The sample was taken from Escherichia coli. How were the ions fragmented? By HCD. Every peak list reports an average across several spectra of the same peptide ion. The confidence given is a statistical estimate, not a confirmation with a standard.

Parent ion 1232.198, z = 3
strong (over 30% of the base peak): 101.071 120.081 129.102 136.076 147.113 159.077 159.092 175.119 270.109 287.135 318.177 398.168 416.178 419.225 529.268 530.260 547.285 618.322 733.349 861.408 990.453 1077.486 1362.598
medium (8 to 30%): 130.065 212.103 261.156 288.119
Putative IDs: {"GETQIN[+0.9840]SDLTGYGQWEYNFQGNNSEGADAQTGNK": "weak, 60%", "GETQINSDLTGYGQWEYN[+0.9840]FQGNNSEGADAQTGNK": "very weak, 30%"}
The peaks do not settle the modification site.
Species: Escherichia coli
Annotated peaks for the leading candidate:
419.225 → y4
861.408 → y9
136.076 → immonium Y
618.322 → y6
159.092 → immonium W
129.102 → y1-H2O
318.177 → y3
398.168 → b4-H2O
120.081 → immonium F
733.349 → y7
1362.598 → y14
1077.486 → y11
147.113 → y1
416.178 → b4
101.071 → immonium Q
547.285 → y5
270.109 → b3-H2O
530.260 → y5-NH3
529.268 → b5
287.135 → int(QTG)
159.077 → a2
990.453 → y10
288.119 → b3
261.156 → y2